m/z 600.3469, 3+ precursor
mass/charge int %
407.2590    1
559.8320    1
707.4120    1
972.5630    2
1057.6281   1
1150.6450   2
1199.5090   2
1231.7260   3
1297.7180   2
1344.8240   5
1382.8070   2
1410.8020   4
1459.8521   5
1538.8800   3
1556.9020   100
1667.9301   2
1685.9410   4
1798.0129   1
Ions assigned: 407.2590 y3, 559.8320 y9(2+), 1344.8240 y11, 1459.8521 y12, 1556.9020 y13, 1685.9410 y14, 1538.8800 y13-H2O, 1667.9301 y14-H2O
ID: LEPDILLRAKQDFLK
Probability correct: 99%
Mods: none | Molecular formula: C83H139N21O23 | Monoisotopic mass: 1798.0353 Da | Precursor error: -9.1 ppm | Cleavages seen: 6 of 14 | Source protein: AMP deaminase 2 (Ampd2, Q02356) | Residues: 118-132 | Observed mass: 1798.019 Da | Order not shown by the fragments: L7-D12, F13-K15

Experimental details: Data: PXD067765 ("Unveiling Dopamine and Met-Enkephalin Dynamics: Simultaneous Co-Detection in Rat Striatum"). Species sampled: Rattus norvegicus. The peptides were not produced by a protease digestion step. Tandem mass spectra were obtained on timsTOF Pro 2.